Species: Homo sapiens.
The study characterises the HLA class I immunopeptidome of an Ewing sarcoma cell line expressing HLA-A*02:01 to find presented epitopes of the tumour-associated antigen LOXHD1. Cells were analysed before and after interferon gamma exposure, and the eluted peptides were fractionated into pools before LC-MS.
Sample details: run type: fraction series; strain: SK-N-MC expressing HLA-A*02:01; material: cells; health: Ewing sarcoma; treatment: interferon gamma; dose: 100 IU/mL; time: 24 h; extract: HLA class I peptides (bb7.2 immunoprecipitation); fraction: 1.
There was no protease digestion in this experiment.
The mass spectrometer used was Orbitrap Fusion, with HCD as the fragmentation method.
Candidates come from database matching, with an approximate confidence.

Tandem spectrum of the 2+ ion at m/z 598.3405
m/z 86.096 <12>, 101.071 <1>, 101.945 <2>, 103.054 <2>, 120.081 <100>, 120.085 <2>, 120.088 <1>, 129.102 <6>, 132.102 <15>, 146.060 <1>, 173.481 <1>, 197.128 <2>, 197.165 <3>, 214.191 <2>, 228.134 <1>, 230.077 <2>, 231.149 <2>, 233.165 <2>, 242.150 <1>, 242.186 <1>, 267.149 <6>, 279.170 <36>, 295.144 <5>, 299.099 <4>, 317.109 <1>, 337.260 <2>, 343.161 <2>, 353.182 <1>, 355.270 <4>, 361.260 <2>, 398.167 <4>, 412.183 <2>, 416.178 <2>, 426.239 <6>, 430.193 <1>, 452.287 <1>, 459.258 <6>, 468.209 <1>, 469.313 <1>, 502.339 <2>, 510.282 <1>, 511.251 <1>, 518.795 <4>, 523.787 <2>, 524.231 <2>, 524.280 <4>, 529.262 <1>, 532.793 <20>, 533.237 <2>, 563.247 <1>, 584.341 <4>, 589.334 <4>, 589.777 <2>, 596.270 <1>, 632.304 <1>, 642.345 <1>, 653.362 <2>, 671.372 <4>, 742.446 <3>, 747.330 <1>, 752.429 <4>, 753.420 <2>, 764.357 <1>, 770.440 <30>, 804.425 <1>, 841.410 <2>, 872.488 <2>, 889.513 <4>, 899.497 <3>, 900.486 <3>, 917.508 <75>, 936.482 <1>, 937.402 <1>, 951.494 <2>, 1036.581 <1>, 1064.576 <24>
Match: KLINDSVFFL, 99%
Mass error: +1.3 ppm; Matched intensity: 86%; Residues the ladder does not order: K1-L2
Peak identities: 86.10 L/I immonium, 120.08 F immonium, 132.10 y1, 214.19 a2, 228.13 IN internal, 230.08 ND internal, 242.19 b2, 267.15 FF-CO internal, 279.17 y2, 295.14 FF internal, 299.10 NDS-H2O internal, 317.11 NDS internal, 337.26 b3-H2O, 343.16 IND internal, 355.27 b3, 416.18 NDSV internal, 426.24 y3, 430.19 INDS internal, 452.29 b4-NH3, 459.26 b8++, 469.31 b4, 523.79 b9-H2O++, 524.28 b9-NH3++, 532.79 b9++, 584.34 b5, 589.33 p-H2O++, 653.36 b6-H2O, 671.37 b6, 742.45 a7, 752.43 b7-H2O, 753.42 b7-NH3, 770.44 b7, 841.41 y7, 889.51 a8, 899.50 b8-H2O, 900.49 b8-NH3, 917.51 b8, 936.48 y8-H2O, 1036.58 a9, 1064.58 b9